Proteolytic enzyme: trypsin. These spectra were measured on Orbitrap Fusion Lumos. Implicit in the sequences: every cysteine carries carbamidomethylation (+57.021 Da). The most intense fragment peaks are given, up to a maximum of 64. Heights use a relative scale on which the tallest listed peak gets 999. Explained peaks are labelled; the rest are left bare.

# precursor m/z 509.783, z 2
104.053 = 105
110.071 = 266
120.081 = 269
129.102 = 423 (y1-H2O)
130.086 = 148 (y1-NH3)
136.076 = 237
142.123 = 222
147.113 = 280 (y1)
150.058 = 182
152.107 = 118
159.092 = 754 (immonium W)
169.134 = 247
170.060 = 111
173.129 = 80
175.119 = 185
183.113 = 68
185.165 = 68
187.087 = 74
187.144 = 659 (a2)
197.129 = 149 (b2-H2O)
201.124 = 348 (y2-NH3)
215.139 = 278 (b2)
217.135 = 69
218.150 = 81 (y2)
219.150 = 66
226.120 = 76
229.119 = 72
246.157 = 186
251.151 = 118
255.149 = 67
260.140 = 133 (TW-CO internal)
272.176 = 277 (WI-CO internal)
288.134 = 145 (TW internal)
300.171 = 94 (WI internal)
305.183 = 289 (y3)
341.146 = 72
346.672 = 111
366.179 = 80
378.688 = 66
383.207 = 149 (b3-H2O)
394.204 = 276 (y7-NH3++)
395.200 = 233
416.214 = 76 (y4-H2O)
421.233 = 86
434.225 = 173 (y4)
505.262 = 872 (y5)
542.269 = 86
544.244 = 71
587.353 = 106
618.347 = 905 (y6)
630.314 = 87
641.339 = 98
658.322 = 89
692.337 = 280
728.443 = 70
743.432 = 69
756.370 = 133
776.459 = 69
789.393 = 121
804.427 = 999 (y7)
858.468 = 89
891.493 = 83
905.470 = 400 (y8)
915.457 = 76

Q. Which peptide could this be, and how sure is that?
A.
* LTWIAESAK, 0.99

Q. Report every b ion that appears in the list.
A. b2.

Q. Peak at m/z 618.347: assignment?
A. m/z 618.347 represents y6, namely the last 6 residues (IAESAK), charge 1+.